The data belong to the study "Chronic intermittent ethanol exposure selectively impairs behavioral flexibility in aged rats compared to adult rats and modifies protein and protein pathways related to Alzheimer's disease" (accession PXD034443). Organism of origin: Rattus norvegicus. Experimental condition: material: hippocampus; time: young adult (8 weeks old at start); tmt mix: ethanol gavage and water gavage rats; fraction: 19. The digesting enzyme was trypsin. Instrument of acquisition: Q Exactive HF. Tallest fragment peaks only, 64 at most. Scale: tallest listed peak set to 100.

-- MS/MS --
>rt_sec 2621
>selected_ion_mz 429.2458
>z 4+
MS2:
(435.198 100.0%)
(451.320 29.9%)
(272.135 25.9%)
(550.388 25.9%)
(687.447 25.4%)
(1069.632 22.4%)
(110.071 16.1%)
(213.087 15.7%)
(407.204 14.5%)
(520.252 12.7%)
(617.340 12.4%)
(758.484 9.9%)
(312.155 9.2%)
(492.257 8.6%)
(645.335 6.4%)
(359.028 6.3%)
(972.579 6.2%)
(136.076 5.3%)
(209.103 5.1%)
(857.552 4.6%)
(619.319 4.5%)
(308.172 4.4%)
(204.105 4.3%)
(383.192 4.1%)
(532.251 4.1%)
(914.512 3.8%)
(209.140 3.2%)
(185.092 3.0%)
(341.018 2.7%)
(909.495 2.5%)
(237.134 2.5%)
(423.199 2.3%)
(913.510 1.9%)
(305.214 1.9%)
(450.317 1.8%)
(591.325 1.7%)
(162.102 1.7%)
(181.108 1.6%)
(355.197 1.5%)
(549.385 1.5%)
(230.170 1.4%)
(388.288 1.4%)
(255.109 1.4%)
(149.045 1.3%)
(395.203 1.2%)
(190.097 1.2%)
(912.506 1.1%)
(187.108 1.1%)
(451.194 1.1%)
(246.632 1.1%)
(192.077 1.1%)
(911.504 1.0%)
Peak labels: 451.320 = y1 +K[TMTpro]; 550.388 = y2 +V; 687.447 = y3 +H; 758.484 = y4 +A; 857.552 = y5 +V; 972.579 = y6 +D; 1069.632 = y7 +P; 272.135 = b2 +RD; 435.198 = b3 +Y; 532.251 = b4 +P; 645.335 = b5 +L; 255.109 = b2-NH3; 407.204 = a3; 617.340 = a5; 181.108 = internal-AH-CO; 185.092 = internal-PD-CO; 209.103 = internal-AH; 209.140 = internal-HV-CO; 213.087 = internal-PD; 237.134 = internal-HV; 308.172 = internal-VAH; 312.155 = internal-PDV; 383.192 = internal-PDVA; 423.199 = internal-DVAH; 520.252 = internal-PDVAH; 619.319 = internal-PDVAHV; 110.071 = H immonium; 136.076 = Y immonium; 305.214 = intact tag
Match: RDYPLPDVAHVK[TMTpro]
Conf.: very strong
Modifications: a TMTpro tag on K12
Monoisotopic mass: 1712.9534 Da
Matched intensity: 88%
Cleavages seen: 10 of 11
Order taken from the database: R1-D2